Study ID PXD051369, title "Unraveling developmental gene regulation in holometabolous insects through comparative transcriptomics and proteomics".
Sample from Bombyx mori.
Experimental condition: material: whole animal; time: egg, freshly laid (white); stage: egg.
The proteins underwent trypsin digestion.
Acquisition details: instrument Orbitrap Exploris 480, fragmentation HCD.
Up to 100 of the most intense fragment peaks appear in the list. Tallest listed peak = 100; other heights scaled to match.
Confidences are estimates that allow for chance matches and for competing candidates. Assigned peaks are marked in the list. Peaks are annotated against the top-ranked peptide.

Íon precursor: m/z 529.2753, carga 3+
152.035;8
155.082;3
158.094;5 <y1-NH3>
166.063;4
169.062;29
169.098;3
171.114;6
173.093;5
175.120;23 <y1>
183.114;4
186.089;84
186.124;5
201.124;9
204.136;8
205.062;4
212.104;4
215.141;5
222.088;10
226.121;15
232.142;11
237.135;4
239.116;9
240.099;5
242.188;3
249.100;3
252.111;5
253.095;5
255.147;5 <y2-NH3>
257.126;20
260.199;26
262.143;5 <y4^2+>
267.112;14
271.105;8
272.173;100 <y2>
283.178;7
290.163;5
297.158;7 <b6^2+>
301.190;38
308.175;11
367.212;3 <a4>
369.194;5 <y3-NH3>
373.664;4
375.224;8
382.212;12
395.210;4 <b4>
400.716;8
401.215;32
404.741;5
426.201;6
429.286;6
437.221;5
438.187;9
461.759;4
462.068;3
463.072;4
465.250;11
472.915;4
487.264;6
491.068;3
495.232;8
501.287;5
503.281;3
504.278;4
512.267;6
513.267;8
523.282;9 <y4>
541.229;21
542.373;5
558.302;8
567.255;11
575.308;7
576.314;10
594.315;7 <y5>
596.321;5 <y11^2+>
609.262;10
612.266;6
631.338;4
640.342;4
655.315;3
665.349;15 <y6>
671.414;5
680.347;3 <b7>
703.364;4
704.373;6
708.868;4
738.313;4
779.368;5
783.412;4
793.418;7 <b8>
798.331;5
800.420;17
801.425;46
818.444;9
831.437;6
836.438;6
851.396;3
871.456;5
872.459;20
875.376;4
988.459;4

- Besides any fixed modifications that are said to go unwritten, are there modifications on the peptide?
  No, none to report.

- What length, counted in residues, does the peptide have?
  15 residues in total.

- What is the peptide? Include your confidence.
  GVTHPTSLQAAHNPR
Reliability: 0.90

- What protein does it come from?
  Uncharacterized protein (A0A8R2DPF9), residues 38 to 52 (shared; other genes: 5).

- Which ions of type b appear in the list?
  b4, b6, b7 and b8.

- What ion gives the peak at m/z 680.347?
  Ion b7 is the peak at m/z 680.347: the first 7 residues (GVTHPTS), charge 1+.